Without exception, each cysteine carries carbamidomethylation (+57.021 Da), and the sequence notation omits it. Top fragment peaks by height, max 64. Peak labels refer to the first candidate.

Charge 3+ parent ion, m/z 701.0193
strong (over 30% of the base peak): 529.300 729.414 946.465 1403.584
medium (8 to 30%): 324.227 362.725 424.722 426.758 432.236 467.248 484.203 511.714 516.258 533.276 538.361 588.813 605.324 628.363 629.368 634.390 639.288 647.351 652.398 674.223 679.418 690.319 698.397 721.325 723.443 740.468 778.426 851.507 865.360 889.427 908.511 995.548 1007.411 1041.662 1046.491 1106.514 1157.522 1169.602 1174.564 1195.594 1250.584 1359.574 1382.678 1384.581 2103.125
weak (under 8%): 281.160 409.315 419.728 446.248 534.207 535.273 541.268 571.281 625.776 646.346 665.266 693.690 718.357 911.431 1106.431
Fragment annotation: 529.300 -> y5, 628.363 -> y6 +V, 729.414 -> y7 +T, 889.427 -> y8 +C, 946.465 -> y9 +G, 1106.514 -> y10 +C, 625.776 -> y12++ +GS, 324.227 -> b3 +PLI, 538.361 -> b5 +IT, 652.398 -> b6 +N, 723.443 -> b7 +A, 851.507 -> b8 +Q, 908.511 -> b9 +G, 995.548 -> b10 +S, 634.390 -> b6-H2O, 1195.594 -> b12-NH3
What it could be:
1. PLIITNAQGSCGCTVPTSPK [confident]
Modifications: only the fixed ones
Chemical formula: C88H149N25O30S2
Theoretical neutral mass: 2100.0344 Da
Mass error: +0.8 ppm
Share of listed intensity explained: 37%
Backbone bonds with an ion: 12 of 19
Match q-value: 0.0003
Source protein: DUF1573 domain-containing protein (SAMN05444388_101189, A0A1M5FZN7)
Residues: 64-83
Taxon: Flavobacterium johnsoniae

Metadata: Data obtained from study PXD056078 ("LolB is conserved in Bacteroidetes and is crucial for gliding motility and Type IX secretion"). The sample under study is from Flavobacterium johnsoniae. The protease here was trypsin. Instrument: timsTOF Pro.